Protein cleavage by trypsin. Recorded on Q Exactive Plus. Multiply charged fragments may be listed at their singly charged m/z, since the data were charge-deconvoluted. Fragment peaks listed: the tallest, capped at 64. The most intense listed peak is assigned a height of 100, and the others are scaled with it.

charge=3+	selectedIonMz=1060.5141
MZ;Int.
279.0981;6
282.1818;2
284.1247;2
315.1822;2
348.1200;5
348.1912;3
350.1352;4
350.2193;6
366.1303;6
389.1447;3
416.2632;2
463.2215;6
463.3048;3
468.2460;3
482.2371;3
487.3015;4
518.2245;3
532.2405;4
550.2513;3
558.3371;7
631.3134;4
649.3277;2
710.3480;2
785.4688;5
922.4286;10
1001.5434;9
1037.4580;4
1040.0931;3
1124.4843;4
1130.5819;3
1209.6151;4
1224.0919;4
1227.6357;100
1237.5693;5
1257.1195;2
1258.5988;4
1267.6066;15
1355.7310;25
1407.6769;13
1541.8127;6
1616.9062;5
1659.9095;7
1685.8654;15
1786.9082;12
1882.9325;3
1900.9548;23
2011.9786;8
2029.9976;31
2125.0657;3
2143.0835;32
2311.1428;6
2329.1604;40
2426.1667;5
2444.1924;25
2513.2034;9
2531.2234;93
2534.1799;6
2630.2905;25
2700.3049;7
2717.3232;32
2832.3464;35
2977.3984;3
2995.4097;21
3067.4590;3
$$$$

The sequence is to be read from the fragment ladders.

Precursor m/z 1060.5141 at 3+ works out to 3178.520 Da neutral mass.

The y series goes from the C-terminus, and its starting value is water plus a proton (19.018):
y ion 416.2632: +397.2454 = residues left unassigned
y ion 487.3015: +71.0383 = A
y ion 558.3371: +71.0356 = A
y ion 785.4688: +227.1317 = maybe A + R, or L/I + N, or Q + V; order not shown
y ion 1001.5434: +216.0746 = maybe D + T, or E + S; order not shown
y ion 1130.5819: +129.0385 = E
y ion 1227.6357: +97.0538 = P
y ion 1355.7310: +128.0953 = K
y ion 1541.8127: +186.0817 = W
y ion 1685.8654: +144.0527 = maybe G + S; order not shown
y ion 1786.9082: +101.0428 = T
y ion 1900.9548: +114.0466 = N
y ion 2029.9976: +129.0428 = E
y ion 2143.0835: +113.0859 = L/I
y ion 2329.1604: +186.0769 = W
y ion 2444.1924: +115.0320 = D
y ion 2531.2234: +87.0310 = S
y ion 2630.2905: +99.0671 = V
y ion 2717.3232: +87.0327 = S
y ion 2832.3464: +115.0232 = D
y ion 2995.4097: +163.0633 = Y
What is left from the last y ion to MH+: 184.12 = maybe A + L/I; order not shown

b series, reading in from the N-terminus, initial value a proton (1.007):
b ion 348.1912: +347.1839 = residues left unassigned
b ion 463.2215: +115.0303 = D
b ion 550.2513: +87.0298 = S
b ion 1037.4580: +487.2067 = residues left unassigned

Putting the steps together: [184.12 Da]YDSVSDWLENT[144.0527 Da]WKPE[216.0746 Da][227.1317 Da]AA[397.2454 Da]. This is not a full sequence. L is written for L/I.

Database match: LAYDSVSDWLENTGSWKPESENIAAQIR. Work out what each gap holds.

The gap of 184.12 is LA, calculated 184.121.
The gap of 144.0527 is GS, calculated 144.053.
The gap of 216.0746 is SE, calculated 216.075.
The gap of 227.1317 is NI, calculated 227.127.
The gap of 397.2454 is QIR, calculated 397.244.
Total: 3178.521 Da calculated, 3178.520 Da from the precursor.

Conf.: almost certain
Fragment assignments: 416.2632 is y3, 487.3015 is y4, 558.3371 is y5, 785.4688 is y7, 1001.5434 is y9, 1130.5819 is y10, 1227.6357 is y11, 1355.7310 is y12, 1541.8127 is y13, 1685.8654 is y15, 1786.9082 is y16, 1900.9548 is y17, 2029.9976 is y18, 2143.0835 is y19, 2329.1604 is y20, 2444.1924 is y21, 2531.2234 is y22, 2630.2905 is y23, 2717.3232 is y24, 2832.3464 is y25, 2995.4097 is y26, 348.1912 is b3, 463.2215 is b4, 550.2513 is b5, 1037.4580 is b9, 1209.6151 is y11-H2O, 1882.9325 is y17-H2O, 2011.9786 is y18-H2O, 2125.0657 is y19-H2O, 2311.1428 is y20-H2O, 2426.1667 is y21-H2O, 2513.2034 is y22-H2O, 1257.1195 is y22-H2O²⁺, 2700.3049 is y24-NH3, 1407.6769 is y25-H2O²⁺, 2977.3984 is y26-H2O, 532.2405 is b5-H2O, 631.3134 is b6-H2O, 279.0981 is int. YD, 315.1822 is int. WK, 348.1200 is int. YDS-H2O, 350.1352 is int. AYD, 366.1303 is int. YDS, 389.1447 is int. SDW